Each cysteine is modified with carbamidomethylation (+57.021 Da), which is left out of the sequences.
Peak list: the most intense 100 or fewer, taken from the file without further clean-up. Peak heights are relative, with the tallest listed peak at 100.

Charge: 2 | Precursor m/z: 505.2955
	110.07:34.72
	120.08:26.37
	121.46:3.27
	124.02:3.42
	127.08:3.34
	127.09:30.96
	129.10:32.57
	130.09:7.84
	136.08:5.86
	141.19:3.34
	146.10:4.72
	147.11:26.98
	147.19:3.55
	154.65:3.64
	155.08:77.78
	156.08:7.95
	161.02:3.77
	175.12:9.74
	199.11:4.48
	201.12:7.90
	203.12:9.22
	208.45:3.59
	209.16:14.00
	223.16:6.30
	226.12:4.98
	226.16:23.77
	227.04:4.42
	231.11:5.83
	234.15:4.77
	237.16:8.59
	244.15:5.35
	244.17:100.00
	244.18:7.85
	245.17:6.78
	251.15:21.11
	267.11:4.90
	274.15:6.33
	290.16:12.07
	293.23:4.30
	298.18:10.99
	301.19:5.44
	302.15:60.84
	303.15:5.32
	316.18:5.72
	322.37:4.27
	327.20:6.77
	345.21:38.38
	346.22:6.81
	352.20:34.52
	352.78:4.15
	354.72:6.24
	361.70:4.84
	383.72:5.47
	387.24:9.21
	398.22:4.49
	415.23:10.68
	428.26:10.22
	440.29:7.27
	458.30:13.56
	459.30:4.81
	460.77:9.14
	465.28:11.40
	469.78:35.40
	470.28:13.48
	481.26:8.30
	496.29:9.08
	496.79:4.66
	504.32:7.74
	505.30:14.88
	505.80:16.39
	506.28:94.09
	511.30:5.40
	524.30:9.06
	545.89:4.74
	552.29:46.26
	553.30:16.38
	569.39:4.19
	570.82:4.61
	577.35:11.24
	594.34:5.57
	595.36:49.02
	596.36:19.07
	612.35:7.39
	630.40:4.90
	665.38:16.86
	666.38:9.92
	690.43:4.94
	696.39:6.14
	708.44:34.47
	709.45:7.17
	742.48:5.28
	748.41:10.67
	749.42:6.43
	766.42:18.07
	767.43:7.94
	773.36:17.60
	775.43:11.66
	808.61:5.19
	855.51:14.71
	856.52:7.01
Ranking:
  [+26.0157]-AGFIHLTPK 0.80
Assigned peaks: 244.17 (y2) | 155.08 (b2) | 302.15 (b3) | 595.36 (y5) | 552.29 (b5) | 345.21 (y3) | 110.07 (imm(H)) | 352.20 (int HLT) | 708.44 (y6) | 129.10 (y1-H2O) | 127.09 (a2) | 147.11 (y1) | 120.08 (imm(F)) | 226.16 (y2-H2O) | 251.15 (int IH) | 596.36 (y5+i) | 766.42 (b7) | 665.38 (b6) | 505.80 (precursor^2+i) | 553.30 (b5+i) | 505.30 (precursor^2) | 855.51 (y7) | 458.30 (y4) | 465.28 (int IHLT) | 577.35 (y5-H2O) | 298.18 (y5^2) | 415.23 (b4) | 748.41 (b7-H2O) | 428.26 (y7^2) | 666.38 (b6+i) | 387.24 (a4) | 496.29 (precursor-H2O^2) | 524.30 (a5) | 156.08 (b2+i) | 767.43 (b7+i) | 130.09 (y1-NH3) | 440.29 (y4-H2O) | 709.45 (y6+i) | 856.52 (y7+i) | 346.22 (y3+i) | 245.17 (y2+i) | 327.20 (y3-H2O) | 749.42 (b7-H2O+i) | 274.15 (a3) | 223.16 (int IH-CO) | 354.72 (y6^2) | 383.72 (b7^2) | 511.30 (int FIHL) | 303.15 (b3+i) | 690.43 (y6-H2O) | 459.30 (y4+i) | 496.79 (precursor-H2O^2+i) | 398.22 (int FIH) | 199.11 (int TP)

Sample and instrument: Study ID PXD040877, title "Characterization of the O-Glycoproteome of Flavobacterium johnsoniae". Species: Flavobacterium johnsoniae UW101. Conditions of this sample: strain: UW101; extract: SDS-PAGE gel bands, trypsin digest. Digestion of the proteins employed trypsin. MS/MS acquired on Orbitrap Fusion Lumos.